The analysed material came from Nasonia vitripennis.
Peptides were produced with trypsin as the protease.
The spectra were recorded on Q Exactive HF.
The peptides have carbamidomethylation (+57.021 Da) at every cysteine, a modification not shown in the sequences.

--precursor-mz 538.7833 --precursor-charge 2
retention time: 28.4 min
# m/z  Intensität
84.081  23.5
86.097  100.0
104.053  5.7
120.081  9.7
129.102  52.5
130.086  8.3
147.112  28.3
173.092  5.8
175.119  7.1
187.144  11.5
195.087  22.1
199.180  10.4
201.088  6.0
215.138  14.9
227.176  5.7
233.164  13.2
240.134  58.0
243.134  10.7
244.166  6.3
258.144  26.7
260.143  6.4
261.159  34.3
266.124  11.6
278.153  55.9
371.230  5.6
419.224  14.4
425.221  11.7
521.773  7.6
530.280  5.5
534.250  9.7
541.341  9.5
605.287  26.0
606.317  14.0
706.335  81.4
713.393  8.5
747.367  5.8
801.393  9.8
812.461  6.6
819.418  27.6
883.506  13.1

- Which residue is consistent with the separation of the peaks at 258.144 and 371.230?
  gap=113.086; residue=leucine or isoleucine (L/I); residue mass=113.084

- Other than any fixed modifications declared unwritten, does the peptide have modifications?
  Negative.

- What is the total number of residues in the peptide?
  It has 11 residues.

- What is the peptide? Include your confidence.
  GSLLTADSNAK (prob. 99%)

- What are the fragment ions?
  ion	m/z
y1+	147.112
y4+	419.224
y5+	534.250
y6+	605.287
y7+	706.335
y8+	819.418
b3+	258.144
b4+	371.230
y1-H2O+	129.102
y1-NH3+	130.086
b3-H2O+	240.134
int(TA)	173.092
int(LT-CO)	187.144
int(LL-CO)	199.180
int(LT)	215.138
int(LL)	227.176
imm. K-NH3	84.081
imm. L/I	86.097

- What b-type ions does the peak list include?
  b3 and b4.

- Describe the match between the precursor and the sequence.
  The mass error is +1.0 ppm, as the calculated m/z is 538.7828.

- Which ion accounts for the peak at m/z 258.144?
  The ion observed at m/z 258.144 is b3+. It represents the first 3 residues (GSL), charge 1+.

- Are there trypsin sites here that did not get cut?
  No, none.